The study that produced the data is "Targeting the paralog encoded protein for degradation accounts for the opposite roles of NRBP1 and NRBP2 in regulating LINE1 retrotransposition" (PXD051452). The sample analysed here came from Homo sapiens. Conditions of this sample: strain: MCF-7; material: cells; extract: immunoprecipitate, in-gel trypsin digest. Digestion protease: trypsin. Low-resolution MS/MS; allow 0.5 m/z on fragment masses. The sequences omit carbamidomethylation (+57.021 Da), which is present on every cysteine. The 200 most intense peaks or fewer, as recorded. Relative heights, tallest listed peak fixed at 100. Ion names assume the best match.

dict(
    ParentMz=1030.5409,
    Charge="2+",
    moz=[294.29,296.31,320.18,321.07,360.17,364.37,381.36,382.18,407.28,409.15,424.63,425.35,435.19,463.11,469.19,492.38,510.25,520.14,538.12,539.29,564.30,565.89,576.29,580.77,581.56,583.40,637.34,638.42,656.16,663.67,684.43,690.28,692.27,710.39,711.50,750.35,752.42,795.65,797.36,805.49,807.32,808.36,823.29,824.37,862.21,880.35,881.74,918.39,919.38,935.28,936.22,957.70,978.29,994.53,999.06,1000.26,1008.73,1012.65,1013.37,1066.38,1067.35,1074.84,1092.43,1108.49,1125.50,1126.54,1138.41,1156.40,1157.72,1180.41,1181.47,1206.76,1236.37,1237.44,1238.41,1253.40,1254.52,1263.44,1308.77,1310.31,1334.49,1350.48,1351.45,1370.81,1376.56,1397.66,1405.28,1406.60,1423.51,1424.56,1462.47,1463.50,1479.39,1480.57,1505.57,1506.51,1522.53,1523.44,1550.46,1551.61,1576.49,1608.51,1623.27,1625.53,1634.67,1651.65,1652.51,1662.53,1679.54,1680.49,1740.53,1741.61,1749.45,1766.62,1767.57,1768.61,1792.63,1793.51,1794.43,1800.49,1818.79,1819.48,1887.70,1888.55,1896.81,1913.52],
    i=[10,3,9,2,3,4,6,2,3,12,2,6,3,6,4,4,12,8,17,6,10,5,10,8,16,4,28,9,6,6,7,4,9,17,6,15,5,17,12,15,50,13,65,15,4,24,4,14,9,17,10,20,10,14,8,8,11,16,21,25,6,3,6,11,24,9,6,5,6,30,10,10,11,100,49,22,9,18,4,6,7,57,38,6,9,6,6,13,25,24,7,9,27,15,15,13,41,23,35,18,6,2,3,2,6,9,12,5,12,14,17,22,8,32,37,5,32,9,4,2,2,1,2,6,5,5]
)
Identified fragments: 409.15 [y3], 538.12 [y4], 637.34 [y5], 750.35 [y6], 807.32 [y7], 935.28 [y8], 1066.38 [y9], 1180.41 [y10], 1237.44 [y11], 1350.48 [y12], 1479.39 [y13], 1550.46 [y14], 1679.54 [y15], 1792.63 [y16], 510.25 [b4], 710.39 [b6], 823.29 [b7], 880.35 [b8], 994.53 [b9], 1125.50 [b10], 1253.40 [b11], 1310.31 [b12], 1423.51 [b13], 1522.53 [b14], 1651.65 [b15], 1766.62 [b16], 520.14 [y4-H2O], 1462.47 [y13-NH3], 1662.53 [y15-NH3], 564.30 [b5-NH3], 692.27 [b6-H2O], 805.49 [b7-H2O], 862.21 [b8-H2O], 1108.49 [b10-NH3], 1236.37 [b11-NH3], 1406.60 [b13-NH3], 1505.57 [b14-NH3], 1634.67 [b15-NH3], 1896.81 [b17-NH3], 539.29 [y4 iso1], 638.42 [y5 iso1], 711.50 [b6 iso1], 808.36 [y7 iso1], 824.37 [b7 iso1], 936.22 [y8 iso1], 1067.35 [y9 iso1], 1126.54 [b10 iso1], 1181.47 [y10 iso1], 1238.41 [y11 iso1], 1254.52 [b11 iso1], 1351.45 [y12 iso1], 1424.56 [b13 iso1], 1480.57 [y13 iso1], 1506.51 [b14-NH3 iso1], 1523.44 [b14 iso1], 1551.61 [y14 iso1], 1680.49 [y15 iso1], 1767.57 [b16 iso1], 1793.51 [y16 iso1]
Candidate: [Delta:H(2)C(2)]-LKLEAELGNMQGLVEDFK [0.80]
Neutral mass: 2059.067 Da